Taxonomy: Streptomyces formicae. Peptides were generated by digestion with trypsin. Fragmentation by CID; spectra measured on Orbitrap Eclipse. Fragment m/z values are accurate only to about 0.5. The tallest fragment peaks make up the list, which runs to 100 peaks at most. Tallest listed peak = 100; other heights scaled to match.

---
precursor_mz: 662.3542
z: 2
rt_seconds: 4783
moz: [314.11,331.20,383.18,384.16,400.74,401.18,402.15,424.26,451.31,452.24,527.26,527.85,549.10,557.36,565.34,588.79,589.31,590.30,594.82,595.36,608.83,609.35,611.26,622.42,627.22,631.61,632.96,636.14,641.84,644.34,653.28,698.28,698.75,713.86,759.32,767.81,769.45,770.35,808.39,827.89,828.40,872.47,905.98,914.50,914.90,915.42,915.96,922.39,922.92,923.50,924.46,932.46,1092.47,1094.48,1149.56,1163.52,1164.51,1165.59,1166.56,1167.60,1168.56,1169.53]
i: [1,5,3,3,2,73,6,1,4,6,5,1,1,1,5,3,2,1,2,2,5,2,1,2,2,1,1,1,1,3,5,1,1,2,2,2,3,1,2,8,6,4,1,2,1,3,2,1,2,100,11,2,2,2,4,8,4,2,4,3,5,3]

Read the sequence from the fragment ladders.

In neutral form, the 2+ precursor at m/z 662.3542 has a mass of 1322.694 Da.

b ladder as read from the N-terminus, with a proton (1.007) as the base:
b1 452.24: +451.23 = F with the terminal +304.21
b2 565.34: +113.10 = L/I
b3 622.42: +57.08 = G
b4 808.39: +185.97 = W
b5 923.50: +115.11 = D
b7 1149.56: +226.06 = a mass that would fit E + P, or L/I + L/I
Remaining mass between the last b ion and MH+ - H2O: 156.13 = R

What the steps support is [+304.2071]-FLGWD[226.06]R; they leave the rest open. L = Leu or Ile.

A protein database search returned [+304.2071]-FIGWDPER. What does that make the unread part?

226.06 Da is PE, whose residues add up to 226.095.
Its calculated mass is 1322.694 Da, and the precursor gives 1322.694.

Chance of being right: 0.99
Fragment assignments: 401.18: y(3), 872.47: y(7), 452.24: b(1), 565.34: b(2), 622.42: b(3), 808.39: b(4), 923.50: b(5), 1149.56: b(7), 383.18: y(3)-18, 384.16: y(3)-17, 653.28: parent-18^2+, 402.15: y(3) M+1, 924.46: b(5) M+1